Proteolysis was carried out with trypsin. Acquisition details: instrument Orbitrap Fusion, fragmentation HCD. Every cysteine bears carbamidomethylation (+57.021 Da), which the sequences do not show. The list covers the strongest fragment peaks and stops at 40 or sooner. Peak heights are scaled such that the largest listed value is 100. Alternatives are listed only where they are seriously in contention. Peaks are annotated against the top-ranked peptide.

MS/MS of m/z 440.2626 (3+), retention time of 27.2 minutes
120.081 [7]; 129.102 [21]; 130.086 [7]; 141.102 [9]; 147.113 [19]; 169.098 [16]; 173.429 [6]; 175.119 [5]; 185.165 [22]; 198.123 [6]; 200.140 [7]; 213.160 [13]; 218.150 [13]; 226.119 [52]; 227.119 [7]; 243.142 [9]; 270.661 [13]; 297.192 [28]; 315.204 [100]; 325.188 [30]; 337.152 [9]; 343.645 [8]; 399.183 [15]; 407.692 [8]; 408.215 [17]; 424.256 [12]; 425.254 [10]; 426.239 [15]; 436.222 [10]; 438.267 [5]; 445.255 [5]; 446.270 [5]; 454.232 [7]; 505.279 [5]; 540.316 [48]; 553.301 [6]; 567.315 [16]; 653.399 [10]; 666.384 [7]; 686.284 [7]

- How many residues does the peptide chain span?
  Length: 13 residues.

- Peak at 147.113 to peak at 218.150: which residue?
  The step is 71.037; alanine (A) has residue mass 71.037 and matches it.

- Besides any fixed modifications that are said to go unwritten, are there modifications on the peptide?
  Modifications to report: none.

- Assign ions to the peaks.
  {"129.102": "y1-H2O", "130.086": "y1-NH3", "141.102": "PA-CO internal", "147.113": "y1", "169.098": "PA internal", "185.165": "a2", "198.123": "PQ-CO internal", "200.140": "y2-H2O", "213.160": "b2", "218.150": "y2", "226.119": "PQ internal", "270.661": "y5++", "297.192": "y3-H2O", "315.204": "y3", "325.188": "PAGV internal", "425.254": "y4-H2O", "426.239": "y4-NH3", "540.316": "y5", "567.315": "b6", "653.399": "y6", "666.384": "b7"}

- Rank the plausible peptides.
  VIEPAGVLPQPAK
Certainty: 99%
Could also be: none in contention

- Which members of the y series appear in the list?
  y1, y2, y3, y5 and y6.

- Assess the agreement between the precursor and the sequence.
  Compared with the calculated m/z (440.2625), the error amounts to +0.3 ppm.